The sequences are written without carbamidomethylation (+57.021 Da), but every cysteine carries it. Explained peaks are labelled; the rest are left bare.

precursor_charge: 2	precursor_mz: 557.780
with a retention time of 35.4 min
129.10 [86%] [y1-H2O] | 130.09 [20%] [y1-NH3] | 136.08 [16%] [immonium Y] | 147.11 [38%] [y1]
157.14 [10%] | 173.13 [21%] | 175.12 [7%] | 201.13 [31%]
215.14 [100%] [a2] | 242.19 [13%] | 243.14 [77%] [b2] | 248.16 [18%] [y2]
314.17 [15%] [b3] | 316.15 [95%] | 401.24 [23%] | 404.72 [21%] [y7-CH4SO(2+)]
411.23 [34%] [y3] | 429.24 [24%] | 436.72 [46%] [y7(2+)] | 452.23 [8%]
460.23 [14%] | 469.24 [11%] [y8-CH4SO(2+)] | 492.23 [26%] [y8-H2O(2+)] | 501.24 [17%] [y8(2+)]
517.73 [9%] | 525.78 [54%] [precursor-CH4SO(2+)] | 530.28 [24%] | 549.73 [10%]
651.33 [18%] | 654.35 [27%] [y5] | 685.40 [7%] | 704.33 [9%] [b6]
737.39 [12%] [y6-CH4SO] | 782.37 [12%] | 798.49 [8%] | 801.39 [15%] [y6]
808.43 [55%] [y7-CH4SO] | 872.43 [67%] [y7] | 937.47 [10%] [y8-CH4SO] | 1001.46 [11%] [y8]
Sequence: LEAM(ox)KDYTK [99%]
Chemical formula: C48H79N11O17S
Theoretical neutral mass: 1113.5376 Da
Explained intensity: 70%
Protein match: Stress-induced-phosphoprotein 1 (STIP1, P31948)
Position in protein: 438-446
Organism: Homo sapiens
Precursor neutral mass: 1113.545 Da
Order taken from the database: K5-D6

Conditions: The sample was taken from Homo sapiens. Fragmented using HCD.